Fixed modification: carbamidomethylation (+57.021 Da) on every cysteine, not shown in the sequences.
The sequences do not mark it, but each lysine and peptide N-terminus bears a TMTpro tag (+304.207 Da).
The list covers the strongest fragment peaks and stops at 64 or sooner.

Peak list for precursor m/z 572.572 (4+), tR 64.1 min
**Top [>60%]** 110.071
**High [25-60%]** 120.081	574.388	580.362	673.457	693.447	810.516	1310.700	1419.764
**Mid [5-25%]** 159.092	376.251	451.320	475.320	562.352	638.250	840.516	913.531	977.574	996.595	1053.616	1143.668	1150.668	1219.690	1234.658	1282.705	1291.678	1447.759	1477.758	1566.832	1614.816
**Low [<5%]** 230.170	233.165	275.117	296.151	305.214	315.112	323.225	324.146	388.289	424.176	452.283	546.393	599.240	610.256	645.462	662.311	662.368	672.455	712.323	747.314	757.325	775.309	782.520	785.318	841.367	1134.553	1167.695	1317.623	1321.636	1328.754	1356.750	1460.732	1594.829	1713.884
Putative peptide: AVVVHWGPCHFLEK, probability 0.99
Modified residues: only the fixed ones | Chemical formula: C95[13C]14H165N23[15N]4O24S | Monoisotopic mass: 2286.2593 Da | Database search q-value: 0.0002 | Species: Rattus norvegicus | Measured neutral mass: 2286.259 Da | Order taken from the database: none
Peak annotations: 110.071 (immonium H) | 120.081 (immonium F) | 159.092 (immonium W) | 296.151 (internal HW-CO) | 305.214 (cleaved tag) | 315.112 (internal GPC) | 324.146 (internal HW) | 376.251 (b1) | 451.320 (y1) | 475.320 (b2) | 546.393 (a3) | 562.352 (y2-H2O) | 574.388 (b3) | 580.362 (y2) | 645.462 (a4) | 673.457 (b4) | 693.447 (y3) | 782.520 (a5) | 810.516 (b5) | 840.516 (y4) | 977.574 (y5) | 996.595 (b6) | 1053.616 (b7) | 1150.668 (b8) | 1234.658 (y7) | 1282.705 (a9) | 1291.678 (y8) | 1310.700 (b9) | 1419.764 (a10) | 1447.759 (b10) | 1460.732 (y9-NH3) | 1477.758 (y9) | 1566.832 (a11) | 1594.829 (b11) | 1614.816 (y10) | 1713.884 (y11)

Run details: The sample comes from Rattus norvegicus. Experimental condition: material: hippocampus; time: young adult (8 weeks old at start); tmt mix: ethanol gavage and water gavage rats; fraction: 16. Proteins were digested with trypsin. Run on Q Exactive HF.